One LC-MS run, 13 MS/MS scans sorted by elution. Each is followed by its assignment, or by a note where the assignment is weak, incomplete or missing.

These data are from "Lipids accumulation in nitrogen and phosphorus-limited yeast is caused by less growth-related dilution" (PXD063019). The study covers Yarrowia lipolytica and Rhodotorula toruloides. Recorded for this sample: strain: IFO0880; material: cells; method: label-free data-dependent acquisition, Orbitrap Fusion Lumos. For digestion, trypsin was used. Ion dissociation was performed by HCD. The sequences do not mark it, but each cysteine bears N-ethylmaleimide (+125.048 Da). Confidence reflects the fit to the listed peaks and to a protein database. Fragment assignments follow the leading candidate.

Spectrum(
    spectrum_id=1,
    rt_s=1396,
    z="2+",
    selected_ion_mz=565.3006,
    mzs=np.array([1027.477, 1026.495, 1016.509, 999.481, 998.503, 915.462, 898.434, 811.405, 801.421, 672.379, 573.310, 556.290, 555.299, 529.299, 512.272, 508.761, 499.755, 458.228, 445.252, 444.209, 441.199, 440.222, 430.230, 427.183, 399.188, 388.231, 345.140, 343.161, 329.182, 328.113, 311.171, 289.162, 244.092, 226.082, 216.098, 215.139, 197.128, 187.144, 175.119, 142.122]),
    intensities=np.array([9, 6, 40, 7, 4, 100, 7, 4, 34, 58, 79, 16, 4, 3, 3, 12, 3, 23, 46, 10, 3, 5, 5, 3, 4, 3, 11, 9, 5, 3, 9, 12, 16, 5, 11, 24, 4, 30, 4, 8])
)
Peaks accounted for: 175.12 = y1, 187.14 = a2, 197.13 = b2-18, 215.14 = b2, 216.10 = internal TN, 226.08 = internal NE-18, 244.09 = internal NE, 289.16 = y2, 311.17 = b3-18, 329.18 = b3, 343.16 = internal NEV, 345.14 = internal TNE, 388.23 = y3, 430.23 = a4, 441.20 = b4-17, 444.21 = internal TNEV, 445.25 = y4, 458.23 = b4, 499.76 = y9-18(2+), 508.76 = y9(2+), 573.31 = y5, 672.38 = y6, 801.42 = y7, 898.43 = y8-17, 915.46 = y8, 998.50 = y9-18, 999.48 = y9-17, 1016.51 = y9
Potential peptides: {"ITNEVQGVNR": "99%"}
Chemical formula: C46H80N16O17

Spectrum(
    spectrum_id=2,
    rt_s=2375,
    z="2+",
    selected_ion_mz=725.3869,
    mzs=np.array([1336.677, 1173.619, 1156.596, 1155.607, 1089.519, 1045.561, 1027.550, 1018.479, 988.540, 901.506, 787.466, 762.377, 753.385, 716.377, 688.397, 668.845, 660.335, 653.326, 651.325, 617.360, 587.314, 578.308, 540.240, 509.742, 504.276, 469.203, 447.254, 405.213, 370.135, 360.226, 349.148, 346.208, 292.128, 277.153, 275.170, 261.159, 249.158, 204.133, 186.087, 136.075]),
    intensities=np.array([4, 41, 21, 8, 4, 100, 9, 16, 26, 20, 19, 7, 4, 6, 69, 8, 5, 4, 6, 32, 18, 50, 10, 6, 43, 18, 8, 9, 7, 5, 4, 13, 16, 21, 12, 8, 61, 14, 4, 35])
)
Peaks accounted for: nothing assigned
Potential peptides: unassigned

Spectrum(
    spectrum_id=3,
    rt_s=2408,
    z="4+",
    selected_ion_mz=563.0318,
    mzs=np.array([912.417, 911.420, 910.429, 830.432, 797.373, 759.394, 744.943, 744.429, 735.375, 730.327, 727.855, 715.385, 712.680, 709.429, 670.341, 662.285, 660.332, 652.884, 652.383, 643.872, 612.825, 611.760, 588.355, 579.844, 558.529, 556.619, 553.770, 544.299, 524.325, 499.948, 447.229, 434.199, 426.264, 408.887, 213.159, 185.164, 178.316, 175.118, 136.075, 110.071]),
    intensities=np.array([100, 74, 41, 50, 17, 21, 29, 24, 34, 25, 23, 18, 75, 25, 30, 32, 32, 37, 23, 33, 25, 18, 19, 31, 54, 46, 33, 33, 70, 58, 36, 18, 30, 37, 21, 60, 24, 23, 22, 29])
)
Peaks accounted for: 110.07 = H immonium, 175.12 = y1, 408.89 = y11(3+), 434.20 = y4, 447.23 = y12(3+), 544.30 = y10(2+), 558.53 = parent-18(4+), 612.83 = y11(2+), 670.34 = y12(2+), 712.68 = y18(3+), 727.86 = y13(2+), 735.38 = y7, 910.43 = b7
Potential peptides: {"ICRVPTDDHVRPSTLDGSR": "90%"}
Chemical formula: C93H153N31O32S

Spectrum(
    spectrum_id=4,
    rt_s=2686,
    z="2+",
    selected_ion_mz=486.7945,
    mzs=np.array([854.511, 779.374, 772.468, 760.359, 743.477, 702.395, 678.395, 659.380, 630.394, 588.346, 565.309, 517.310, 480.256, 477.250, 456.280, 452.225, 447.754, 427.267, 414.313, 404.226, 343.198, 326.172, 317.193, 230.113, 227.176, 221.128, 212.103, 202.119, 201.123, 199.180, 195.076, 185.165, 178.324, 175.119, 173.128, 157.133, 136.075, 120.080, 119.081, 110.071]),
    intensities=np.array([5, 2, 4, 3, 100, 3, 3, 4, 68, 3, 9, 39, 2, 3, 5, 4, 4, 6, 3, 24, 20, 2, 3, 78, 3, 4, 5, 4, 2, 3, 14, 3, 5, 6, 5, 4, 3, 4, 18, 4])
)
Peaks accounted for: 173.13 = internal LS-28, 175.12 = y1, 199.18 = internal IL-28, 201.12 = internal LS, 202.12 = a2, 212.10 = b2-18, 227.18 = internal IL, 230.11 = b2, 317.19 = y3, 326.17 = b3-17, 343.20 = b3, 404.23 = y4, 427.27 = y8-18(2+), 456.28 = b4, 517.31 = y5, 630.39 = y6, 743.48 = y7, 854.51 = y8-17
Potential peptides: {"TQILLSAAR": "98%"}
Chemical formula: C42H77N13O13

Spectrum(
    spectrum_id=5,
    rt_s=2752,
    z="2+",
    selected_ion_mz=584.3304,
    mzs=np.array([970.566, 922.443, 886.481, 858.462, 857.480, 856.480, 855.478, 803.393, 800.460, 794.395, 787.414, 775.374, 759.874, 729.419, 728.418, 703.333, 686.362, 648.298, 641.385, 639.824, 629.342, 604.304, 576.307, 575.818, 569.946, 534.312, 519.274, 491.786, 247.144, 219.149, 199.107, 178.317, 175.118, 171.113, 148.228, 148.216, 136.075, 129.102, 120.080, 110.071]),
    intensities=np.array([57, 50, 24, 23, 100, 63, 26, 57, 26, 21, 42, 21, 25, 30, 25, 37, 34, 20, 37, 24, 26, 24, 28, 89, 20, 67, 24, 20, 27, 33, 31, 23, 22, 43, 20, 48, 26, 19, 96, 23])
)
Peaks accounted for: nothing assigned
Potential peptides: none found

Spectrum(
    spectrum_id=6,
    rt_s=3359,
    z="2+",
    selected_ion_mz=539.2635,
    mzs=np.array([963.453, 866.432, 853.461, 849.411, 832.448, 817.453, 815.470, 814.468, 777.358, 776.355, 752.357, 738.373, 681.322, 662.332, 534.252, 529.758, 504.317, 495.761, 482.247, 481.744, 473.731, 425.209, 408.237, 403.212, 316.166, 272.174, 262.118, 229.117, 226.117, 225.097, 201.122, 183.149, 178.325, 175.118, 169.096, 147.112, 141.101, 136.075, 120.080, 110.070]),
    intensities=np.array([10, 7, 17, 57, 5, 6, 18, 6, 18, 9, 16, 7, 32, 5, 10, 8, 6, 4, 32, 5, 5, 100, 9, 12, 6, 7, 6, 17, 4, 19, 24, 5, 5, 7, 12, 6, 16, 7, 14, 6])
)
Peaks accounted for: 120.08 = F immonium, 141.10 = internal PA-28, 169.10 = internal PA, 175.12 = y1, 201.12 = a2, 229.12 = b2, 316.17 = internal PAF, 403.21 = y3, 425.21 = y7(2+), 534.25 = y4, 681.32 = y5, 752.36 = y6, 849.41 = y7
Potential peptides: {"VEPAFMPMR": "95%"}
Chemical formula: C48H76N12O12S2

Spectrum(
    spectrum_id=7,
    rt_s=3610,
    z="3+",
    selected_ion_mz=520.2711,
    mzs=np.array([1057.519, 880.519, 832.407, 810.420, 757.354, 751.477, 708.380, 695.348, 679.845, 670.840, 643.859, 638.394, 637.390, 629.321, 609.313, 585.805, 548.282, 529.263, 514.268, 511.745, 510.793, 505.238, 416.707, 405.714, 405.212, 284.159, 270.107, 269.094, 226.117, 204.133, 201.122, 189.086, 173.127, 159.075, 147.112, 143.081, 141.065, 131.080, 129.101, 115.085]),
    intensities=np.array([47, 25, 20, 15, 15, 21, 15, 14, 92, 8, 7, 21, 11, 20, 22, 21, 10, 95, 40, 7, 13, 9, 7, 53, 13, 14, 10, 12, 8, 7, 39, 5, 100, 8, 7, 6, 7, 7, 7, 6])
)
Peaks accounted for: 129.10 = y1-18, 131.08 = internal GT-28, 141.07 = internal GT-18, 147.11 = y1, 159.08 = internal GT, 173.13 = a2, 189.09 = internal TS, 201.12 = b2, 204.13 = y2, 226.12 = internal PQ, 284.16 = b3-18, 416.71 = y7(2+), 514.27 = parent-18(3+), 529.26 = y9(2+), 548.28 = y5, 585.81 = y10(2+), 629.32 = y11(2+), 670.84 = y12-18(2+), 679.85 = y12(2+), 695.35 = y6, 832.41 = y7, 1057.52 = y9
Potential peptides: {"SLTSLPQHFGTWGK": "99%"}
Chemical formula: C72H107N19O20

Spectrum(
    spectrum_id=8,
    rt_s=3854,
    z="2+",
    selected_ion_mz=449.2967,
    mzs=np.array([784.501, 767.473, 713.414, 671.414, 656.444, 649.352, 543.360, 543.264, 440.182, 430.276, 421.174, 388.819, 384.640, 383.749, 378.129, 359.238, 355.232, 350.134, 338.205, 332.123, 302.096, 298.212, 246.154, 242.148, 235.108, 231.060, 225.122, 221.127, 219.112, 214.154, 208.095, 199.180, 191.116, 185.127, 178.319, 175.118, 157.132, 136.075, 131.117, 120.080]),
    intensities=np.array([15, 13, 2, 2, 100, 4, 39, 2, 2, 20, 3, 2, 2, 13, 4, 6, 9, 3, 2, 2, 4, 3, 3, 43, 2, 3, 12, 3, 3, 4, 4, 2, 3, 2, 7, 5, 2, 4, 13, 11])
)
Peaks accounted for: 157.13 = internal LA-28, 175.12 = y1, 185.13 = internal LA, 214.15 = a2, 225.12 = b2-17, 242.15 = b2, 246.15 = y2, 298.21 = internal LLA, 338.21 = b3-17, 355.23 = b3, 359.24 = y3, 430.28 = y4, 543.36 = y5, 656.44 = y6, 767.47 = y7-17, 784.50 = y7
Potential peptides: {"LQLLALAR": "65%", "IQILALAR": "35%"}
The sequence fits with Ile and with Leu.

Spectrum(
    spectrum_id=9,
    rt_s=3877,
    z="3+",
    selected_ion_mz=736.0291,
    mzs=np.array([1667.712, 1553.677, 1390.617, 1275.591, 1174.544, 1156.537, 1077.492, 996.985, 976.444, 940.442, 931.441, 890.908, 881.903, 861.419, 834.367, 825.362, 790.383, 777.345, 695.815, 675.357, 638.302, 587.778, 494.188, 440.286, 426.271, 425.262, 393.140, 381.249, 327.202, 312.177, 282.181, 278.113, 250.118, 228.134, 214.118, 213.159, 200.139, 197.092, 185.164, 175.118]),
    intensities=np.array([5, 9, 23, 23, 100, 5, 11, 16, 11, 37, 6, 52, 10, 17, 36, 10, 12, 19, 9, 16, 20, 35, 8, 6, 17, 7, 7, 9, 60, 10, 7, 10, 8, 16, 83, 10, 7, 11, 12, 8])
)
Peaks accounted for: 175.12 = y1, 185.16 = internal IV-28, 197.09 = b2-17, 200.14 = internal NI-28, 213.16 = internal IV, 214.12 = b2, 228.13 = internal NI, 250.12 = internal NY-28, 278.11 = internal NY, 312.18 = y2, 327.20 = b3, 393.14 = internal NYD, 425.26 = y3, 426.27 = b4, 440.29 = internal NIVI, 494.19 = internal NYDT, 587.78 = y10(2+), 638.30 = y11(2+), 675.36 = y5, 695.82 = y12(2+), 777.35 = y13(2+), 790.38 = y6, 825.36 = y14-18(2+), 834.37 = y14(2+), 861.42 = y7, 881.90 = y15-18(2+), 890.91 = y15(2+), 931.44 = y16-18(2+), 940.44 = y16(2+), 976.44 = y8, 996.99 = y17(2+), 1077.49 = y9, 1156.54 = y10-18, 1174.54 = y10, 1275.59 = y11, 1390.62 = y12, 1553.68 = y13, 1667.71 = y14
Potential peptides: {"VNIVINYDTPTDADSYLHR": "99%"}
Chemical formula: C97H148N26O33

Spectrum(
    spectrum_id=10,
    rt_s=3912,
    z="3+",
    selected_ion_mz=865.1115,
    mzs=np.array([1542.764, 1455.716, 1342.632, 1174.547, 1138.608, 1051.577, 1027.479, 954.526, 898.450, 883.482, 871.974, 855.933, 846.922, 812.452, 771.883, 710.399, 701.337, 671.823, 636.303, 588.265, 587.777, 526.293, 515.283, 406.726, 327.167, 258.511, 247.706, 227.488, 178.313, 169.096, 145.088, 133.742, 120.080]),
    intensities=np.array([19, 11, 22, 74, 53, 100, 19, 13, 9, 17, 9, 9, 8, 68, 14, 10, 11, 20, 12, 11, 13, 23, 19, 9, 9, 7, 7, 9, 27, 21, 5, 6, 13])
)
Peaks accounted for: 120.08 = F immonium, 169.10 = internal PA, 327.17 = internal SPAA, 406.73 = y8(2+), 515.28 = y5, 526.29 = y11(2+), 587.78 = b11(2+), 636.30 = b12(2+), 671.82 = b13(2+), 710.40 = y15(2+), 771.88 = b15(2+), 812.45 = y8, 846.92 = b17-18(2+), 855.93 = b17(2+), 883.48 = y9, 954.53 = y10, 1027.48 = b10, 1051.58 = y11, 1138.61 = y12, 1174.55 = b11, 1342.63 = b13, 1455.72 = b14, 1542.76 = b15
Potential peptides: {"SAQRVPSGDEFPALSPAAPLSPAAEK": "90%"}
Chemical formula: C114H181N31O38

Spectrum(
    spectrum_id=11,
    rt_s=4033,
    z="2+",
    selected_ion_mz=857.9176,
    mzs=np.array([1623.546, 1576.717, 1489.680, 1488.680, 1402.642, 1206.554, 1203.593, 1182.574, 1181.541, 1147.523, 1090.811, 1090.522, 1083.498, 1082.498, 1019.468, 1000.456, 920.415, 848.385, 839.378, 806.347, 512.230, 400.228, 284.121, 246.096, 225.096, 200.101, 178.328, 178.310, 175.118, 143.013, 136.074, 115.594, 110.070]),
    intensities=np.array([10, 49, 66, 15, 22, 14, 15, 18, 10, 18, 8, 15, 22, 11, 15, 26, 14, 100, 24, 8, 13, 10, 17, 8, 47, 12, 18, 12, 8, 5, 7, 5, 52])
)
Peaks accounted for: 284.12 = b3, 512.23 = b5, 920.42 = y8, 1019.47 = y9, 1090.52 = y10, 1203.59 = y11
Potential peptides: {"PADLDLAVNCGSSSIK": "90%"}
Chemical formula: C72H119N19O27S

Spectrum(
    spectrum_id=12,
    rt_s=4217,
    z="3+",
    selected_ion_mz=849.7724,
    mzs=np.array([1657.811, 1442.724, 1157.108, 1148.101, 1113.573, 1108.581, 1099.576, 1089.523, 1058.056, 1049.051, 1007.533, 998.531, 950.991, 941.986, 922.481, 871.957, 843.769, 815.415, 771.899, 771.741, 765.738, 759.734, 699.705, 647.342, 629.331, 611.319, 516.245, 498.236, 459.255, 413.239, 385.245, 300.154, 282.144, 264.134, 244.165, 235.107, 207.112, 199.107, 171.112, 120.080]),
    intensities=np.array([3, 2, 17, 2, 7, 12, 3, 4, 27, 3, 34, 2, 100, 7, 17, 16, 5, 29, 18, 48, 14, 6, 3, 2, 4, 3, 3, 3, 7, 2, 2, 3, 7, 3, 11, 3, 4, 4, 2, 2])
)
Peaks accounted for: 120.08 = F immonium, 171.11 = internal IG, 199.11 = internal PT, 207.11 = a2, 235.11 = b2, 244.17 = y2, 264.13 = internal PPS-18, 282.14 = internal PPS, 300.15 = internal PTT, 385.25 = internal IGTL, 413.24 = internal PTTI, 459.26 = y4, 516.25 = b5-18, 629.33 = b6-18, 647.34 = b6, 771.74 = y22(3+), 771.90 = y14(2+), 815.42 = y15(2+), 843.77 = parent-18(3+), 871.96 = y16(2+), 922.48 = y17(2+), 941.99 = y18-18(2+), 950.99 = y18(2+), 998.53 = y19-18(2+), 1007.53 = y19(2+), 1049.05 = y20-18(2+), 1058.06 = y20(2+), 1089.52 = y10, 1099.58 = y21-18(2+), 1108.58 = y21(2+), 1148.10 = y22-18(2+), 1157.11 = y22(2+)
Potential peptides: {"FSPTTIGTLSPLSRPPSSFDSQPK": "99%"}
Chemical formula: C114H179N29O37

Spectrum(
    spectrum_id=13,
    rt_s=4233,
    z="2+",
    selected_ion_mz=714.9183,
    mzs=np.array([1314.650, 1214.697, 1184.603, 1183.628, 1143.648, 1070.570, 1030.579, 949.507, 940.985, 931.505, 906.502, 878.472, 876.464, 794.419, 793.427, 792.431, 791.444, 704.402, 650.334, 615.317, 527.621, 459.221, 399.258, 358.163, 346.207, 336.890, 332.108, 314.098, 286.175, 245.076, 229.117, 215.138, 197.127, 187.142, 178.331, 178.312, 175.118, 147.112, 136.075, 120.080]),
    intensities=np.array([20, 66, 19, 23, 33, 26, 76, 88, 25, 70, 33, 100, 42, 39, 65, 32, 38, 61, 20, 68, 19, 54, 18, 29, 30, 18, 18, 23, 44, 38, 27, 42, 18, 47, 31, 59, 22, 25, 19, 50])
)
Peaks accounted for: 147.11 = y1, 187.14 = a2, 197.13 = b2-18, 215.14 = b2, 286.18 = b3, 346.21 = y3, 399.26 = b4, 931.51 = y8, 1030.58 = y9, 1143.65 = y10, 1214.70 = y11
Potential peptides: {"TIALVEETIIAQK": "95%"}
Chemical formula: C64H113N15O21